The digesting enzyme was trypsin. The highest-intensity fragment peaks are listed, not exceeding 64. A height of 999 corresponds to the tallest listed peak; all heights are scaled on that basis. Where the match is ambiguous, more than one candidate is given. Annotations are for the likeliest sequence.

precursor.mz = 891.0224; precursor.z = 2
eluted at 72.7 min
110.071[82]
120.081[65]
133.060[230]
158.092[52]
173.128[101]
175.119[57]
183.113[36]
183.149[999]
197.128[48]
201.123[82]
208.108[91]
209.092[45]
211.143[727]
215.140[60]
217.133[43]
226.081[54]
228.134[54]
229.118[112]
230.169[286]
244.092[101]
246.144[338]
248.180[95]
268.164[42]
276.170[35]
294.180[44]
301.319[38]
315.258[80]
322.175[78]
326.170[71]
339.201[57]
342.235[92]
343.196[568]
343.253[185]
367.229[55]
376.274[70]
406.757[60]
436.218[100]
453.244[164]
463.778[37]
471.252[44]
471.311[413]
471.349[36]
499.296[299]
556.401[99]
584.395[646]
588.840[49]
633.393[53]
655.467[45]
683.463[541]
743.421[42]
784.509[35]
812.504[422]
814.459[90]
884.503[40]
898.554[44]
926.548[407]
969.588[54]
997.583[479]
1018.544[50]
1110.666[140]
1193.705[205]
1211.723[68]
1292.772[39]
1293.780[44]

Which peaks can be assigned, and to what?
- y1 +N, 133.060
- y2 +L, 246.144
- y3 +P, 343.196
- y4 +Q, 471.252
- b1 +[+229.1629]-L, 343.253
- b2 +Q, 471.311
- b3 +L, 584.395
- b4 +V, 683.463
- b5 +E, 812.504
- b6 +N, 926.548
- b7 +A, 997.583
- b8 +L, 1110.666
- b9 +T, 1211.723
- y2-H2O, 228.134
- y2-NH3, 229.118
- y3-NH3, 326.170
- y4-H2O, 453.244
- b9-H2O, 1193.705
- b10-H2O, 1292.772
- a1, 315.258
- a3, 556.401
- a4, 655.467
- a5, 784.509
- a6, 898.554
- a7, 969.588
- int. TV-CO, 173.128
- int. TV-H2O, 183.113
- int. PL-CO, 183.149
- int. LT-H2O, 197.128
- int. TV, 201.123
- int. PL, 211.143
- int. LT, 215.140
- int. EN-H2O, 226.081
- int. EN, 244.092
- int. QPL, 339.201
- tag ion, 230.169
- b10-H2O 13C, 1293.780

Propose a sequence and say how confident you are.
  [+229.1629]-LQLVENALTVQPLN, 99%

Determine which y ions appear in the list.
y1, y2, y3 and y4.